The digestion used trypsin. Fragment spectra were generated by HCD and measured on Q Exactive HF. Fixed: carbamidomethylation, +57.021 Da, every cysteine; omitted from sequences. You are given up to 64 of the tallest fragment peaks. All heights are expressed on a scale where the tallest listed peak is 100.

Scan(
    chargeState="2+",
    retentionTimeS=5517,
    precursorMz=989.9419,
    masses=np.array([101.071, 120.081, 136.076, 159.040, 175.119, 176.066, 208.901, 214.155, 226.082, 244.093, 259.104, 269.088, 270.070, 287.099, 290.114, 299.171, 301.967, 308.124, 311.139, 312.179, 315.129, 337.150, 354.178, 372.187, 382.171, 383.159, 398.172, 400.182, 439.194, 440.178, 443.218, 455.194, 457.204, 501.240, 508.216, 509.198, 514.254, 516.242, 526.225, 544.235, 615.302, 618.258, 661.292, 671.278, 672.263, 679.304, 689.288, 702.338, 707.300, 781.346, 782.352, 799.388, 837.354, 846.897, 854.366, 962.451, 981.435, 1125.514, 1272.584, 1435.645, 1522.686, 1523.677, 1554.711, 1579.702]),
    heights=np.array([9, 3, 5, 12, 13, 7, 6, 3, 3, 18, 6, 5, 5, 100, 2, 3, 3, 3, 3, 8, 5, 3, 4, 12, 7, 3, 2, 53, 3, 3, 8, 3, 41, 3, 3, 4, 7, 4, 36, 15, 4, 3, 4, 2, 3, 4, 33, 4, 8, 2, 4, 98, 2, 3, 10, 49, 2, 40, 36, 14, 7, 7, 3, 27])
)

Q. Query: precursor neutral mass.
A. (m/z − 1.00728) × 2 = 1977.869 Da.

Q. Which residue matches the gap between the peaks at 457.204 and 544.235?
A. They sit 87.031 apart, and that matches serine (S) (residue mass 87.032).

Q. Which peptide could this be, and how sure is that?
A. (carb)-DQIGSYFYYPSTAMHR
Est. probability: 0.85

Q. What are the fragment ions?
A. 101.071 -> imm(Q), 120.081 -> imm(F), 136.076 -> imm(Y), 159.040 -> b1, 175.119 -> y1, 259.104 -> a2, 269.088 -> b2-H2O, 270.070 -> b2-NH3, 287.099 -> b2, 290.114 -> GSY-H2O internal, 299.171 -> QIG internal, 308.124 -> GSY internal, 311.139 -> YF internal, 312.179 -> y2, 372.187 -> a3, 382.171 -> b3-H2O, 383.159 -> b3-NH3, 398.172 -> SYF internal, 400.182 -> b3, 439.194 -> b4-H2O, 440.178 -> b4-NH3, 443.218 -> y3, 455.194 -> GSYF internal, 457.204 -> b4, 514.254 -> y4, 516.242 -> a5, 526.225 -> b5-H2O, 544.235 -> b5, 615.302 -> y5, 679.304 -> a6, 689.288 -> b6-H2O, 702.338 -> y6, 707.300 -> b6, 781.346 -> y13-H2O(2+), 799.388 -> y7, 846.897 -> y14(2+), 854.366 -> b7, 962.451 -> y8, 981.435 -> parent-NH3(2+), 1125.514 -> y9, 1272.584 -> y10, 1435.645 -> y11, 1522.686 -> y12, 1523.677 -> y12+i, 1579.702 -> y13

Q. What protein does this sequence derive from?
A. L-ascorbate oxidase pectinesterase-like protein pollen-specific protein-like (SKS11, Q9LJF2), residues 119 to 134.

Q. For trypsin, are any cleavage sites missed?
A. None.

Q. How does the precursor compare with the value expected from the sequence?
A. The computed m/z is 989.9413; the error is therefore +0.7 ppm.